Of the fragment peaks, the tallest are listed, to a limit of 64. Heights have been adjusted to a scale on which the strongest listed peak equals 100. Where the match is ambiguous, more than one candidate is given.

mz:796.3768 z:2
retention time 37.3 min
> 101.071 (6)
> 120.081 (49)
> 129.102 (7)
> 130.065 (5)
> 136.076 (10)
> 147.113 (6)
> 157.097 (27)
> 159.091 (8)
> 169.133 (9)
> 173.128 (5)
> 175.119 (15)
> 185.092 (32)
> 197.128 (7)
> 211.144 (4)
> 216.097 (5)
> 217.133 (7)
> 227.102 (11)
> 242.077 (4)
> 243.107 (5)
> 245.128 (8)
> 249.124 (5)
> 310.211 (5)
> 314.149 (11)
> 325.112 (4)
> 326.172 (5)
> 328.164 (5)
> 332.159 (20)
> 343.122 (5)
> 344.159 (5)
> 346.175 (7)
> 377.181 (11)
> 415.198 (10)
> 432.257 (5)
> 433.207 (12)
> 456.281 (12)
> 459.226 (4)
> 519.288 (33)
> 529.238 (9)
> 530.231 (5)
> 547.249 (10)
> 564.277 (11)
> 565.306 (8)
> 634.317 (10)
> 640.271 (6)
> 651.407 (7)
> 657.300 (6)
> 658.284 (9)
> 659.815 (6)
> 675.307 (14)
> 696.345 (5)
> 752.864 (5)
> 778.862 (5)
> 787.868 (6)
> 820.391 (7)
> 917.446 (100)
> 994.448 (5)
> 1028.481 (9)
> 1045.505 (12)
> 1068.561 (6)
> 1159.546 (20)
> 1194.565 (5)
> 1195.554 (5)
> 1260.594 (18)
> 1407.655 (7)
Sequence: SPFTNQPWDSGSLR - 99%
Molecular formula: C70H102N20O23
Monoisotopic mass: 1590.7427 Da
Mass error: -2.3 ppm
Residues whose order the peaks leave open: G11-L13
Labelled peaks: 101.071 -> imm. Q, 120.081 -> imm. F, 157.097 -> a2, 159.091 -> imm. W, 175.119 -> y1, 185.092 -> b2, 216.097 -> internal TN, 217.133 -> internal PF-28, 243.107 -> internal NQ, 245.128 -> internal PF, 249.124 -> internal FT, 314.149 -> b3-18, 328.164 -> internal PFT-18, 332.159 -> b3, 346.175 -> internal PFT, 415.198 -> b4-18, 432.257 -> y4, 433.207 -> b4, 459.226 -> y8^2, 519.288 -> y5, 529.238 -> b5-18, 547.249 -> b5, 634.317 -> y6, 657.300 -> b6-18, 658.284 -> b6-17, 675.307 -> b6, 752.864 -> y13^2, 787.868 -> p-17^2, 820.391 -> y7, 917.446 -> y8, 1028.481 -> y9-17, 1045.505 -> y9, 1159.546 -> y10, 1260.594 -> y11, 1407.655 -> y12

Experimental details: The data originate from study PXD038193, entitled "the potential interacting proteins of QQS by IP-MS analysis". The sample was obtained from Arabidopsis thaliana. Recorded for this sample: material: anthers; time: flower stage 12-15; genotype: QQS overexpression (35S:QQS-Flag); extract: anti-FLAG immunoprecipitation. Proteins were proteolysed with trypsin. The measurements used LTQ as the mass spectrometer and HCD for fragmentation.